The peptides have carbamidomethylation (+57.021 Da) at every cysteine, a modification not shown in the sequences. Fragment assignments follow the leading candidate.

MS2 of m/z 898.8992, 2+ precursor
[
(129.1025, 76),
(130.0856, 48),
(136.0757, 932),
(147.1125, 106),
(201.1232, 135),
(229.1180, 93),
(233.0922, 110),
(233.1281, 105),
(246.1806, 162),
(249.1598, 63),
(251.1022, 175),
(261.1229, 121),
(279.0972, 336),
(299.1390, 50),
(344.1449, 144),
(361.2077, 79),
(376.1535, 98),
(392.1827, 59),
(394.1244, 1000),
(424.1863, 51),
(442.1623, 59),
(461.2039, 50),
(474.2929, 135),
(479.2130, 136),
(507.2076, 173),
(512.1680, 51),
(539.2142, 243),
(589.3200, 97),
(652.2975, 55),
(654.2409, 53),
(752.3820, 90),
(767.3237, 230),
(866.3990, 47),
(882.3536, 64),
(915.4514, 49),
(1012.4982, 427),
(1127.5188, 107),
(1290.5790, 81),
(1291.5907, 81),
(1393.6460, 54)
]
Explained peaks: y1 (147.1125), y2 (246.1806), y3 (361.2077), y4 (474.2929), y5 (589.3200), y6 (752.3820), y7 (915.4514), y8 (1012.4982), y9 (1127.5188), y10 (1290.5790), b2 (279.0972), b3 (394.1244), b4 (507.2076), b7 (882.3536), y1-H2O (129.1025), y1-NH3 (130.0856), a2 (251.1022), a4 (479.2130), int. DL-CO (201.1232), int. DL (229.1180), int. PY-CO (233.1281), int. PY (261.1229), int. DDL (344.1449), int. DLY (392.1827), int. PYY (424.1863), int. YYD (442.1623), int. YDPY (539.2142), int. PYYDL (652.2975), int. PYYDLD (767.3237), imm Y (136.0757), y10+i (1291.5907)
Putative peptide: YDDLYDPYYDLDVK
Est. probability: 0.99
Other candidates: nothing close
Chemical formula: C84H113N15O29
Monoisotopic mass: 1795.7829 Da
Error: +0.5 ppm
Intensity explained: 91%
Cleavages seen: 12 of 13

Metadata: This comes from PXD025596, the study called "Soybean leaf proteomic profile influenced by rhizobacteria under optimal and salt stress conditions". Sample organism: Glycine max. Experimental condition: material: leaf; setting: growth chamber, vermiculite; time: 28 days after planting. Digestion protease: trypsin. Acquisition was done on Q Exactive HF.